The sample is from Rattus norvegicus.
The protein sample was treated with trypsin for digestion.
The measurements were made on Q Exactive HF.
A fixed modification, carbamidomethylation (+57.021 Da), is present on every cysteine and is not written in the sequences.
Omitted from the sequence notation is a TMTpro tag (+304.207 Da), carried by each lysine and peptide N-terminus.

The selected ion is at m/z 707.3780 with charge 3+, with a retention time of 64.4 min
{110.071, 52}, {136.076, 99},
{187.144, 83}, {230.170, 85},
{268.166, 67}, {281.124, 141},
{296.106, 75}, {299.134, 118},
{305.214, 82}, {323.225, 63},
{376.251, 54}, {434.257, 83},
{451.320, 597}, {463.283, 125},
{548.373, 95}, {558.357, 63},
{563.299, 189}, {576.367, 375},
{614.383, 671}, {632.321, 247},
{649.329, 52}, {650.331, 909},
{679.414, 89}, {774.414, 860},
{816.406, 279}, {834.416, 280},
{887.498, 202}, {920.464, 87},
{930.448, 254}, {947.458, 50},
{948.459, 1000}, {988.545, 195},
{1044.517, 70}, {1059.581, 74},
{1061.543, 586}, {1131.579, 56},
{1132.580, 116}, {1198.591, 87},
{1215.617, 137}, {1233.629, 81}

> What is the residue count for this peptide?
13 amino acid residues.

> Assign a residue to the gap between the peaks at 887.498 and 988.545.
They sit 101.047 apart, and that matches threonine (T) (residue mass 101.048).

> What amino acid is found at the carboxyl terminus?
Lysine, K.

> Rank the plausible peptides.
{"EESPSNLATLCYK": 0.99}

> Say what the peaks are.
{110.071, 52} none, {136.076, 99} imm Y,
{187.144, 83} none, {230.170, 85} none,
{268.166, 67} none, {281.124, 141} int PSN-H2O,
{296.106, 75} none, {299.134, 118} int PSN,
{305.214, 82} tag ion, {323.225, 63} none,
{376.251, 54} none, {434.257, 83} b_1,
{451.320, 597} y_1, {463.283, 125} none,
{548.373, 95} none, {558.357, 63} none,
{563.299, 189} b_2, {576.367, 375} none,
{614.383, 671} y_2, {632.321, 247} b_3-H2O,
{649.329, 52} none, {650.331, 909} b_3,
{679.414, 89} none, {774.414, 860} y_3,
{816.406, 279} b_5-H2O, {834.416, 280} b_5,
{887.498, 202} y_4, {920.464, 87} a_6,
{930.448, 254} b_6-H2O, {947.458, 50} none,
{948.459, 1000} b_6, {988.545, 195} y_5,
{1044.517, 70} b_7-NH3, {1059.581, 74} y_6,
{1061.543, 586} b_7, {1131.579, 56} none,
{1132.580, 116} b_8, {1198.591, 87} none,
{1215.617, 137} b_9-H2O, {1233.629, 81} b_9

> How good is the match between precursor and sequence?
The calculated m/z comes out at 707.3778, for an error of +0.2 ppm.

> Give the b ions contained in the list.
b1, b2, b3, b5, b6, b7, b8 and b9.